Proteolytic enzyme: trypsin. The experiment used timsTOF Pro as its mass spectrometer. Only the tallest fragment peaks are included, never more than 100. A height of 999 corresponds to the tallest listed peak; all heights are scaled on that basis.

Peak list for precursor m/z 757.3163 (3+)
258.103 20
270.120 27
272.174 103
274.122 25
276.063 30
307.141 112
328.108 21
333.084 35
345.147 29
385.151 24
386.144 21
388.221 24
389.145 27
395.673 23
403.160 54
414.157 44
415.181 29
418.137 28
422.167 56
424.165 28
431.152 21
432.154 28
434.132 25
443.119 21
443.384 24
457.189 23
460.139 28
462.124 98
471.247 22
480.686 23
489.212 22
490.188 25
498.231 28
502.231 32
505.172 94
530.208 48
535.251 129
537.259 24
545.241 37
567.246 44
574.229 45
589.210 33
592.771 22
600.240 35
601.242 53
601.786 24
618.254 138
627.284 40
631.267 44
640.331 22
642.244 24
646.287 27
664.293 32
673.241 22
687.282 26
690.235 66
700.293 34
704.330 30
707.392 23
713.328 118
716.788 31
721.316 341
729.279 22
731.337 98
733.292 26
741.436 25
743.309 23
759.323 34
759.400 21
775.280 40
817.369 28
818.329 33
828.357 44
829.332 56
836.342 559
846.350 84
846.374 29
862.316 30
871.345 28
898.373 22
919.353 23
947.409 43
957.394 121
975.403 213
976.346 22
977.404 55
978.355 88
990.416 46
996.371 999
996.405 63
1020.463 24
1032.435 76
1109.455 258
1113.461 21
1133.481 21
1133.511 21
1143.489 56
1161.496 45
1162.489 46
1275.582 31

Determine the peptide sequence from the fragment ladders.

The precursor is at m/z 757.3163, its charge is 3+, and its neutral mass is 2268.927 Da.

y series (read from the C-terminus; start 19.018, water plus a proton):
y2 307.141: +288.123 = a gap (could be C(+57.02) + K, in either order)
y3 422.167: +115.026 = D
y4 535.251: +113.084 = L/I
y5 664.293: +129.042 = E
y6 721.316: +57.023 = G
y7 836.342: +115.026 = D
y8 996.371: +160.029 = C(+57.02)
y9 1109.455: +113.084 = L/I
Subtract the last y ion from the whole peptide (MH+): 1160.48 = a stretch of undetermined residues

In the b series, reading runs from the N-terminus and begins at a proton (1.007):
b ion 505.172: +504.165 = a stretch of undetermined residues
b ion 618.254: +113.082 = L/I
b ion 731.337: +113.083 = L/I
b ion 846.374: +115.037 = D
b ion 975.403: +129.029 = E
b ion 1161.496: +186.093 = W

From these steps alone: (504.165 Da)LLDEWLC[+57.0215]DGELD(288.123 Da). I and L are not distinguished.

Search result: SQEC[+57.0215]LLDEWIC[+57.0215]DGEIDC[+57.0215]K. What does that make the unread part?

504.165 = SQEC[+57.0215] (calculated 504.164)
288.123 = C[+57.0215]K (calculated 288.126)
Its calculated mass is 2268.934 Da, and the precursor gives 2268.927.

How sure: high
Annotated peaks: 996.37 y8, 836.34 y7, 721.32 y6, 1109.46 y9, 975.40 b8, 618.25 b5, 535.25 y4, 957.39 b8-H2O, 713.33 b6-H2O, 307.14 y2, 462.12 int C[+57.0215]DGE, 731.34 b6, 505.17 b4, 978.36 y8-H2O, 1143.49 b9-H2O, 422.17 y3, 829.33 b7-NH3, 403.16 int EC[+57.0215]L, 1161.50 b9, 828.36 b7-H2O, 947.41 a8, 333.08 int C[+57.0215]DG, 600.24 b5-H2O, 818.33 y7-H2O, 664.29 y5, 502.23 int C[+57.0215]LLD, 276.06 int C[+57.0215]D, 415.18 int DGEI, 846.37 b7, 418.14 int QEC[+57.0215], 389.15 int IC[+57.0215]D, 646.29 y5-H2O, 274.12 int C[+57.0215]L, 385.15 int EC[+57.0215]L-H2O, 471.25 int LLDE, 431.15 int DEW, 328.11 b3-NH3, 1133.48 a9